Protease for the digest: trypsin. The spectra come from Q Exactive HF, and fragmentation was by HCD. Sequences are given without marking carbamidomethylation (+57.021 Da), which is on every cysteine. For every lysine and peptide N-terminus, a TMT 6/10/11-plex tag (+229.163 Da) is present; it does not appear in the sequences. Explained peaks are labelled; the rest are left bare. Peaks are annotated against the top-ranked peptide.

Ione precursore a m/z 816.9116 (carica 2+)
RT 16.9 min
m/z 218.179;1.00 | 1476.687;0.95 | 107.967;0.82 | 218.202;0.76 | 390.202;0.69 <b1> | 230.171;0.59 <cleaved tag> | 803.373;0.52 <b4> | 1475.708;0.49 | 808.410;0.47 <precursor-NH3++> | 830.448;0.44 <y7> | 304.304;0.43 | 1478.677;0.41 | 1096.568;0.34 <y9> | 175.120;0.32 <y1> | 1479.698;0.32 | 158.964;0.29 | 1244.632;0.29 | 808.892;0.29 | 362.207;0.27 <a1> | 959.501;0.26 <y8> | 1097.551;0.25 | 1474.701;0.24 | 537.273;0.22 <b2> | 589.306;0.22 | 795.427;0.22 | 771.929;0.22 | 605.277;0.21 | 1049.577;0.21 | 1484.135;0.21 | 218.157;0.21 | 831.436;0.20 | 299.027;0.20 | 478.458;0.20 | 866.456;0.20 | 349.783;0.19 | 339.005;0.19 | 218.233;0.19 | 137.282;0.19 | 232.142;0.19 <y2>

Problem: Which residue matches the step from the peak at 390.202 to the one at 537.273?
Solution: The spacing of 147.071 matches phenylalanine (F), whose residue mass is 147.068.

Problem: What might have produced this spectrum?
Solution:
  CFHEQQTLQGR | very high, 99%